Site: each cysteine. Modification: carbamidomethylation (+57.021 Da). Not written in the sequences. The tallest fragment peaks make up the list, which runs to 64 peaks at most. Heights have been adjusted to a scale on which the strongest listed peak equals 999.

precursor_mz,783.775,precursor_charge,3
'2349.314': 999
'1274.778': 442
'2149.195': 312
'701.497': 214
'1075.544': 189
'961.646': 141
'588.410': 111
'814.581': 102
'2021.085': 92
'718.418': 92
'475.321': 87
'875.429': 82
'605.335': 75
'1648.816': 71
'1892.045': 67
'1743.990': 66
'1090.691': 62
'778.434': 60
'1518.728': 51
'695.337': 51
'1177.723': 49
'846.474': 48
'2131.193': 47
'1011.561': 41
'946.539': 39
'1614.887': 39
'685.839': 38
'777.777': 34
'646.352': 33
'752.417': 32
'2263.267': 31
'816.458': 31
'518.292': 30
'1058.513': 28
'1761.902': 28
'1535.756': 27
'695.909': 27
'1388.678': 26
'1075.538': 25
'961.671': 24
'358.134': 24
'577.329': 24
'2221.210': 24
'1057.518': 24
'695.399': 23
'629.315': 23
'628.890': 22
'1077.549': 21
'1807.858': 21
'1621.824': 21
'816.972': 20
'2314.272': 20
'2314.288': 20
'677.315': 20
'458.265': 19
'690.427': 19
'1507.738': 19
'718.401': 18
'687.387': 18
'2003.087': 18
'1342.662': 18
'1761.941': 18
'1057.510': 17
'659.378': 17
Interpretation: SIKEFLQNN[Deamidated]PSEFILLSIKK - 95%
Mods: deamidation on N9; Elemental formula: C109H177N25O32; Intensity explained: 81%; Bonds covered: 15 of 19; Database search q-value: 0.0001; Precursor neutral mass: 2348.303 Da; Stretches of unproven order: S1-I2, S17-K20
Fragment matches:
parent: 2349.314
y11: 1274.778
y18: 2149.195
y6: 701.497
b9: 1075.544
y8: 961.646
y5: 588.410
y7: 814.581
y17: 2021.085
b6: 718.418
y4: 475.321
b5: 605.335
b14: 1648.816
y16: 1892.045
y9: 1090.691
b13-NH3: 1518.728
y10: 1177.723
b7: 846.474
y18-H2O: 2131.193
y16^2: 946.539
y14-NH3: 1614.887
b12-H2O^2: 685.839
parent-H2O^3: 777.777
y13^2: 752.417
y14^2: 816.458
b9-NH3: 1058.513
b15: 1761.902
b13: 1535.756
b12: 1388.678
b9-H2O: 1057.518
y12^2: 695.399
y11-H2O^2: 628.890
b4: 458.265
y17-H2O: 2003.087

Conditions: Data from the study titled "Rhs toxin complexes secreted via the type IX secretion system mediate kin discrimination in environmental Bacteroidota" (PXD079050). Origin (species): Chryseobacterium nematophagum. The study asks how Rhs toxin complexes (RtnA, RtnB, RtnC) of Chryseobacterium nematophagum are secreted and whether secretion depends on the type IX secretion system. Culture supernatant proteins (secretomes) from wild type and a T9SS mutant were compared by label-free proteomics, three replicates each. Experimental condition: material: culture supernatant (secreted proteins); genotype: wild type; time: overnight culture; extract: TCA precipitation. Proteins were proteolysed with trypsin. Run on timsTOF HT.